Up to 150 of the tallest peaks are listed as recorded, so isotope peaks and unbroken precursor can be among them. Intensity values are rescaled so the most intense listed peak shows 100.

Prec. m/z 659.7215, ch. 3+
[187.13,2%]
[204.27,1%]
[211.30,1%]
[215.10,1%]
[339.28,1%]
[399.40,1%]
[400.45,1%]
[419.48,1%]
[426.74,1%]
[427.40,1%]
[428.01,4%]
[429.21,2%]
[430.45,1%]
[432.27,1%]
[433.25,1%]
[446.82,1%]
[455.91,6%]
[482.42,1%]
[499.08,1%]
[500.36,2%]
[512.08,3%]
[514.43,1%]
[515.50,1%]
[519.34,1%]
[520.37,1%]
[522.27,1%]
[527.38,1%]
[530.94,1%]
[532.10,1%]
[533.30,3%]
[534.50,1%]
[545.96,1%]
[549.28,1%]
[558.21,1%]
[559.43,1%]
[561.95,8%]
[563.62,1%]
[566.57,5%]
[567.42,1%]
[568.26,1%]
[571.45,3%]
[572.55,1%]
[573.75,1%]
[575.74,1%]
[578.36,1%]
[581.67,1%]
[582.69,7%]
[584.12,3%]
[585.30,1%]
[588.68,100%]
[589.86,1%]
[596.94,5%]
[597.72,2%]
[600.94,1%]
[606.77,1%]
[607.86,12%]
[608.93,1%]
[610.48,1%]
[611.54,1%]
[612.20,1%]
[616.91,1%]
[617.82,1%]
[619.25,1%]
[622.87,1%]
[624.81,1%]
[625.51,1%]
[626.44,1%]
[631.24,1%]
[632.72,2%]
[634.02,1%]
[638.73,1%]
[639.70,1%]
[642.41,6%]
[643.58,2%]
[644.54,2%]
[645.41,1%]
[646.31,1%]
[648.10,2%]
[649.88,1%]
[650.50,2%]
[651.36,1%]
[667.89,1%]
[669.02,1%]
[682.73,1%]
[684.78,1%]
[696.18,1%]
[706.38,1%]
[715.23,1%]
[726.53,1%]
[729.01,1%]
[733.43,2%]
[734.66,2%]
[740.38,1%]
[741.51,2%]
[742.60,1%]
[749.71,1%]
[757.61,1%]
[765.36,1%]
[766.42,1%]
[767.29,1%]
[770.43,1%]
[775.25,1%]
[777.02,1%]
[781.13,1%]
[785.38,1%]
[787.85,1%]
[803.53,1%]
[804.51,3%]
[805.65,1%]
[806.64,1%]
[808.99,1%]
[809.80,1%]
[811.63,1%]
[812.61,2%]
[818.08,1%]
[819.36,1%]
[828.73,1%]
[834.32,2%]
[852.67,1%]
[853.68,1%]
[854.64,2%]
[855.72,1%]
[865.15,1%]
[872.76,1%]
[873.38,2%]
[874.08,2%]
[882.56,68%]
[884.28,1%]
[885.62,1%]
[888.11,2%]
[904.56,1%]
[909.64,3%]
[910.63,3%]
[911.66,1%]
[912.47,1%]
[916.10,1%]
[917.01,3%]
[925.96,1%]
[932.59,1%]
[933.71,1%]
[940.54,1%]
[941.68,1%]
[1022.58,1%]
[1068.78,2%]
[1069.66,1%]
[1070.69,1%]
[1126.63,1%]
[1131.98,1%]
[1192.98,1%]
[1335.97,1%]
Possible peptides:
1. TIPITREEKPAVAAAPK[Carbamidomethyl]K [speculative, 35%]
Measured neutral mass: 1976.143 Da
Peak annotations: 571.45 is y5, 642.41 is y6 +A, 741.51 is y7 +V, 909.64 is y9 +PA, 584.12 is y11^2+ +EK, 588.68 is y16^3+, 1068.78 is b9, 187.13 is a2, 572.55 is y5 13C, 643.58 is y6 13C, 742.60 is y7 13C, 910.63 is y9 13C, 1069.66 is b9 13C

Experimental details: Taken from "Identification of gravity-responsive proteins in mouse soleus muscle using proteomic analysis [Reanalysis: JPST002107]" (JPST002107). Origin (species): Mus musculus. Experimental condition: strain: C57BL/6J; material: soleus muscle; treatment: hypergravity. The proteins had been digested by trypsin. The instrument in this experiment was LTQ Orbitrap Elite. Fragment masses are of low resolution, good to about 0.5 m/z.